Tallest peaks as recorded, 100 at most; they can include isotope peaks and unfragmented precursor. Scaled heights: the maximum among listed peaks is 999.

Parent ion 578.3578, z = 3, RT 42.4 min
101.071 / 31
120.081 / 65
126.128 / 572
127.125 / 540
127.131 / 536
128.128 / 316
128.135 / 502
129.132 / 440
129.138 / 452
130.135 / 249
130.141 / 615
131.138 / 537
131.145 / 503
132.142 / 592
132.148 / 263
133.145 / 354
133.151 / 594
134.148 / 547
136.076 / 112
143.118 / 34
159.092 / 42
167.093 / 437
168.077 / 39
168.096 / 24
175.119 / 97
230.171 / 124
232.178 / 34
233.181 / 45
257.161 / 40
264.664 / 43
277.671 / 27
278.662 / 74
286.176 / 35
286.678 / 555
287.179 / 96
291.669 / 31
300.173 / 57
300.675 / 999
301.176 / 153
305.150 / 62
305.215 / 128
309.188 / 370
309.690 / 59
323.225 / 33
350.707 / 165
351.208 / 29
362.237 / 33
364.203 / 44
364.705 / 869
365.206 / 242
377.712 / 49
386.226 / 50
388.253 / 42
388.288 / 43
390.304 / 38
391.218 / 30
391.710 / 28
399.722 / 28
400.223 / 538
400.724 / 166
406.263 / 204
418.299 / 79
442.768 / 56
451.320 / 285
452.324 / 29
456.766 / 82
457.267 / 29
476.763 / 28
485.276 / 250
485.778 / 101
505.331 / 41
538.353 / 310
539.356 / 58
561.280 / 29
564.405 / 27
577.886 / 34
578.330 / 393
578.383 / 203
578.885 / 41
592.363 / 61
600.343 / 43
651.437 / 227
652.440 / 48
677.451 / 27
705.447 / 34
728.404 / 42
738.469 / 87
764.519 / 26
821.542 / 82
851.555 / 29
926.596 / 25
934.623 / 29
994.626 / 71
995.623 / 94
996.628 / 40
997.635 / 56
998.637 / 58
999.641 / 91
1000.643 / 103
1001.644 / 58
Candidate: (+304.21)-TH(+57.02)QALGILSK(+304.21) [0.90]
Theoretical neutral mass: 1732.0492 Da
Backbone bonds with an ion: 9 of 9
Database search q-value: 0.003
Protein match: Lamina-associated polypeptide 2, isoform alpha (TMPO, P42166)
Measured neutral mass: 1732.052 Da
Residues the ladder does not order: none
Annotation: 101.07 (immonium Q), 126.13 (tag reporter), 127.13 (tag reporter), 127.13 (tag reporter), 128.13 (tag reporter), 128.14 (tag reporter), 129.13 (tag reporter), 129.14 (tag reporter), 130.14 (tag reporter), 130.14 (tag reporter), 131.14 (tag reporter), 131.15 (tag reporter), 132.14 (tag reporter), 132.15 (tag reporter), 133.15 (tag reporter), 133.15 (tag reporter), 134.15 (tag reporter), 291.67 (b2-18^2+), 300.68 (b2^2+), 301.18 (b2^2+ isotope), 305.22 (cleaved tag), 364.71 (b3^2+), 365.21 (b3^2+ isotope), 391.22 (b4-18^2+), 391.71 (b4-17^2+), 400.22 (b4^2+), 400.72 (b4^2+ isotope), 406.26 (b1), 451.32 (y1), 452.32 (y1 isotope), 456.77 (b5^2+), 457.27 (b5^2+ isotope), 476.76 (b6-17^2+), 485.28 (b6^2+), 485.78 (b6^2+ isotope), 538.35 (y2), 539.36 (y2 isotope), 600.34 (b2), 651.44 (y3), 652.44 (y3 isotope), 728.40 (b3), 764.52 (y4), 821.54 (y5), 934.62 (y6)

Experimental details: The sample was taken from Homo sapiens. Sample conditions: strain: HEK293; material: cells; fraction: 18. Digestion enzyme: trypsin. Acquisition: HCD on Q Exactive.